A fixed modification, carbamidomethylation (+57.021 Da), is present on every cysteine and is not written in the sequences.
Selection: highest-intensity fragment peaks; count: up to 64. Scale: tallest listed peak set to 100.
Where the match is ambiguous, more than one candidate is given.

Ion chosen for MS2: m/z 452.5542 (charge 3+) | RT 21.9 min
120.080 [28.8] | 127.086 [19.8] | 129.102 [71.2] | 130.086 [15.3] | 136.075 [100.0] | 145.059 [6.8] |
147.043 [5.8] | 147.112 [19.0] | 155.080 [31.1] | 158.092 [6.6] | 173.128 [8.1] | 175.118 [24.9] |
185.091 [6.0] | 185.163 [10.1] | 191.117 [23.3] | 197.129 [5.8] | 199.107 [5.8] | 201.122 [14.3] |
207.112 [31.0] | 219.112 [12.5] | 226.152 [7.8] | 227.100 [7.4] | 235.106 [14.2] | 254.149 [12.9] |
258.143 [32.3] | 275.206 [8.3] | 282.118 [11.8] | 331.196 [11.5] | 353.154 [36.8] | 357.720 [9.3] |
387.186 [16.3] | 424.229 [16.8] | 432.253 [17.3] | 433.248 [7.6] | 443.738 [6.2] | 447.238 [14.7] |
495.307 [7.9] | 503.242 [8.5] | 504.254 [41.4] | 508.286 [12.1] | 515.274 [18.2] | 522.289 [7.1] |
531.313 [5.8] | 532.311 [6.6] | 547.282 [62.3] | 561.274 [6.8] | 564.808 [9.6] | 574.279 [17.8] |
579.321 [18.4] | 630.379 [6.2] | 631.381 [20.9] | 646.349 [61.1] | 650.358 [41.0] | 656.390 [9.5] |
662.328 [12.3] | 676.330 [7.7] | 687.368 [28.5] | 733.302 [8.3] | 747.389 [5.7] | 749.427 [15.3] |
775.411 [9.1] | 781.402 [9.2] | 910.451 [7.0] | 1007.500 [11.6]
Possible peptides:
#1 YANPEDDYLKK: 99%
Elemental formula: C61H90N14O21; Calculated mass: 1354.6405 Da; Precursor mass error: +0.2 ppm; Explained intensity: 30%; Bonds covered: 6 of 10; Organism: Caenorhabditis elegans; Measured neutral mass: 1354.641 Da
Identified fragments: immonium Y at 136.075 | y1-H2O at 129.102 | y8++ at 504.254 | a2 at 207.112 | y1 at 147.112 | y1-NH3 at 130.086 | b2 at 235.106 | y8 at 1007.500 | y6 at 781.402 | int PEDDYL at 733.302 | y2 at 275.206 | y7 at 910.451 | y9++ at 561.274

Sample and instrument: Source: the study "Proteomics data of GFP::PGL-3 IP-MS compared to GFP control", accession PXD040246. The analysed material came from Caenorhabditis elegans. Cleavage enzyme: trypsin. Spectra from Orbitrap Exploris 480, fragmentation method HCD.